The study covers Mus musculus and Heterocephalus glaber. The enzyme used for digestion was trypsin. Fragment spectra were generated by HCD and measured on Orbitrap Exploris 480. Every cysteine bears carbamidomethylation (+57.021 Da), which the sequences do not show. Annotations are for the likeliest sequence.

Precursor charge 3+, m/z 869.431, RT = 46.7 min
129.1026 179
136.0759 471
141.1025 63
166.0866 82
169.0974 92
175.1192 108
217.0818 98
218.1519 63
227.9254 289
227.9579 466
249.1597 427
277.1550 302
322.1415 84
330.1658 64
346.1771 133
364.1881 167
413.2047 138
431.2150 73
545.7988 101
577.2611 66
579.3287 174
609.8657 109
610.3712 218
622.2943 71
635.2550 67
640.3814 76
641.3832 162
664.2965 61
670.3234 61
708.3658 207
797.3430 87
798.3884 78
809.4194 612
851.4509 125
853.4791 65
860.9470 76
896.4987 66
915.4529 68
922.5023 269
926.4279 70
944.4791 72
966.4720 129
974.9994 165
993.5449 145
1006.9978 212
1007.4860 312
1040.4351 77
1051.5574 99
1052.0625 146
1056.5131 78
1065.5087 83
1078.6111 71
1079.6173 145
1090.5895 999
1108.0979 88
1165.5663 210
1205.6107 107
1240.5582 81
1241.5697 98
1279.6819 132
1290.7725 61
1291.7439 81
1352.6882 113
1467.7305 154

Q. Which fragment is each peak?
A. y1 (175.1192), y4 (579.3287), y5 (708.3658), y6 (809.4194), y7 (922.5023), y8 (993.5449), y9 (1090.5895), y9(2+) (545.7988), y10 (1205.6107), y11 (1352.6882), y12 (1467.7305), y15(2+) (915.4529), y18(2+) (1065.5087), y20(2+) (1165.5663), b2 (277.1550), b3 (364.1881), y18-H2O(2+) (1056.5131), b3-H2O (346.1771), b14-H2O(2+) (798.3884), a2 (249.1597), internal-PA-CO (141.1025), internal-PA (169.0974), immonium Y (136.0759)

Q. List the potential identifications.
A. IYSLNEGYAKDFDPAITEYIQR
Posterior probability: 0.99